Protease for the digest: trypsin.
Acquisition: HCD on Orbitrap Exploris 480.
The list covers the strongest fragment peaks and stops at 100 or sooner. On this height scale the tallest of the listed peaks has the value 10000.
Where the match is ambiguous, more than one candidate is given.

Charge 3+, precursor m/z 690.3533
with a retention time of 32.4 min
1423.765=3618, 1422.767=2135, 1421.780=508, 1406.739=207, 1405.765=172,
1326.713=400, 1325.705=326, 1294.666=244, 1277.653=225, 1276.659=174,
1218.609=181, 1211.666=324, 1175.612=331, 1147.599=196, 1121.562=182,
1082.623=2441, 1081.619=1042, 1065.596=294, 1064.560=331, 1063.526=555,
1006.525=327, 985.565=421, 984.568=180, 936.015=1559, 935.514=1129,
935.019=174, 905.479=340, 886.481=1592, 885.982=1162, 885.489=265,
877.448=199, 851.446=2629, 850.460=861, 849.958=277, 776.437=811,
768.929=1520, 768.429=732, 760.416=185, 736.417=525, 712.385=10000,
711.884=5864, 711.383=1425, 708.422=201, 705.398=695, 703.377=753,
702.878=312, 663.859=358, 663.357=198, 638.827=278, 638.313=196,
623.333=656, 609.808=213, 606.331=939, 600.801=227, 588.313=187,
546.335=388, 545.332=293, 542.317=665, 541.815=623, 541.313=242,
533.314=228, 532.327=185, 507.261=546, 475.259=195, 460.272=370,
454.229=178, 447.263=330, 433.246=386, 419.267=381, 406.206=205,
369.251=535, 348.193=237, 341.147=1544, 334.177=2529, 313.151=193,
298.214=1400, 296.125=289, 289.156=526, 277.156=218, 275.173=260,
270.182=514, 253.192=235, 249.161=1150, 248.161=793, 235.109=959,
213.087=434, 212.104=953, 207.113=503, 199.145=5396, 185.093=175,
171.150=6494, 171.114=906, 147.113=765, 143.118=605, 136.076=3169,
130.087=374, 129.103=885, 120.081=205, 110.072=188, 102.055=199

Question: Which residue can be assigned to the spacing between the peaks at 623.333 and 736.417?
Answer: Taking the difference yields 113.084, in agreement with leucine or isoleucine (L/I), residue mass 113.084.

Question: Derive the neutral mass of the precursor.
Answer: M = (m/z − 1.00728) × 3 = 2068.038 Da.

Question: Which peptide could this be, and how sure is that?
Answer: {"RFGVYLDPDTEAVVTMGAK": "confident, 99%"}

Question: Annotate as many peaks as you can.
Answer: immonium E = 102.055, immonium F = 120.081, y1-H2O = 129.103, y1-NH3 = 130.087, immonium Y = 136.076, y1 = 147.113, y3 = 275.173, b4 = 460.272, y5 = 507.261, y12-H2O++ = 600.801, y6 = 606.331, y12++ = 609.808, b5 = 623.333, b11-H2O++ = 638.313, y7 = 705.398, a6 = 708.422, b6 = 736.417, y8 = 776.437, b7 = 851.446, y9 = 905.479, y10 = 1006.525, b9 = 1063.526, y11 = 1121.562, y12 = 1218.609
Probably mixed in: VVVAYIPNEPPRWPSLTK, 3+, precursor 689.39. Ions: b2 = 199.145, y2 = 248.161, b3 = 298.214, b4 = 369.251, y5 = 545.332, y8 = 984.568, y9 = 1081.619